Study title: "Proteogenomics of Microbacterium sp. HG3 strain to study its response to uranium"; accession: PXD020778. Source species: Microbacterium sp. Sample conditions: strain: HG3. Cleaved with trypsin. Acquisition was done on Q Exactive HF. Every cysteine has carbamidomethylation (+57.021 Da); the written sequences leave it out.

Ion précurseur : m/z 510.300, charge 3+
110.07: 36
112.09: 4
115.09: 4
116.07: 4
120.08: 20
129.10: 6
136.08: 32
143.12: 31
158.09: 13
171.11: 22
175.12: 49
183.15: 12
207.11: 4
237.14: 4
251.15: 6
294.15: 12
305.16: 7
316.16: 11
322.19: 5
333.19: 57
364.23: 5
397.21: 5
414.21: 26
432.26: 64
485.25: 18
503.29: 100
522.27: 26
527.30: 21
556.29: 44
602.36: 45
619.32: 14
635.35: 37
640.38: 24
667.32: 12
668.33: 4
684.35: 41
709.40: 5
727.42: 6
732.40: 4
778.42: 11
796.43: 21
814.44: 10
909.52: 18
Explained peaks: 110.07 = immonium H; 112.09 = immonium R-17; 136.08 = immonium Y; 143.12 = VA-28 internal; 158.09 = y1-17; 171.11 = VA internal; 175.12 = y1; 251.15 = LH internal; 316.16 = y3-17; 333.19 = y3; 364.23 = LHL internal; 414.21 = b3; 432.26 = y4; 503.29 = y5; 527.30 = b4; 602.36 = y6; 640.38 = b5; 709.40 = b6-18; 727.42 = b6; 796.43 = b7-18; 814.44 = b7; 909.52 = b8-18
Peptide call: YLHLLSSIVAVGTR - firm
Modifications: none
Bond coverage: 10 of 13
Order not shown by the fragments: Y1-H3, G12-T13
Looks chimeric with: GVHVEIPLQAYFR/3 at m/z 510.28, with 294.15 = b3; 322.19 = y2; 485.25 = y3; 522.27 = b5; 556.29 = y4; 635.35 = b6; 732.40 = b7